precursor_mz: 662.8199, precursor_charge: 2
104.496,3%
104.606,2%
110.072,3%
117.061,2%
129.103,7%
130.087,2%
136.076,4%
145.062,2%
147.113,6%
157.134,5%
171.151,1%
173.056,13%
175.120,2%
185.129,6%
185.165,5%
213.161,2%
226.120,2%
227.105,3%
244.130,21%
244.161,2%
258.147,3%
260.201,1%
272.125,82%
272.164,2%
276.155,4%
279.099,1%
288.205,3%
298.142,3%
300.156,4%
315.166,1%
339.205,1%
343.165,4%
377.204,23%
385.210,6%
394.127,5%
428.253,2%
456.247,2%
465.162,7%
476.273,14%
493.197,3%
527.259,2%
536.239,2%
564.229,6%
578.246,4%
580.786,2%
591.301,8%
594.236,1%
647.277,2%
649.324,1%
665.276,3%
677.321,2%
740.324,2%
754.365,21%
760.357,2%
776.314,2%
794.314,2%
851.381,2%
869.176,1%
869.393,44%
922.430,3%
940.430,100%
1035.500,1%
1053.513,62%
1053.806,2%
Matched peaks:
ion	m/z
y1	147.113
y2	276.155
y3	377.204
y4	476.273
y5	591.301
y6	754.365
y7	869.393
y8	940.430
y9	1053.513
y9²⁺	527.259
b2	173.056
b3	272.125
b4	385.210
b5	456.247
y1-H2O	129.103
y1-NH3	130.087
y2-H2O	258.147
y7-H2O	851.381
y9-H2O	1035.500
a2	145.062
a3	244.130
a5	428.253
int IA-CO	157.134
int IA	185.129
int VI-CO	185.165
int VI	213.161
int DY	279.099
int IAD	300.156
int DYD	394.127
int ADYD	465.162
int DYDV	493.197
imm. Y	136.076
Call: DGVIADYDVTEK
Reliability: 99%
Formula: C57H89N13O23 | Theoretical neutral mass: 1323.6194 Da | Precursor mass error: +4.4 ppm | Share of listed intensity explained: 86% | Observed mass: 1323.625 Da

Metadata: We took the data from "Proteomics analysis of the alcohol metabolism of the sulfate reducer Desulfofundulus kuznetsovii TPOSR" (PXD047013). The biological material was derived from Desulfofundulus sp. TPOSR. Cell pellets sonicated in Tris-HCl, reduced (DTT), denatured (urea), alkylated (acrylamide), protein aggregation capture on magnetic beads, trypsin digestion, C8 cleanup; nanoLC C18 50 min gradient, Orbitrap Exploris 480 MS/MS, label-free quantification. Sample details: strain: TPOSR (DSM 110707); genome: GCF_011393055.1; material: cells; treatment: lactate (20 mM) as electron donor; time: mid-exponential phase. Protein digestion was performed with trypsin. Fragmentation was carried out by HCD, with Orbitrap Exploris 480 as the instrument.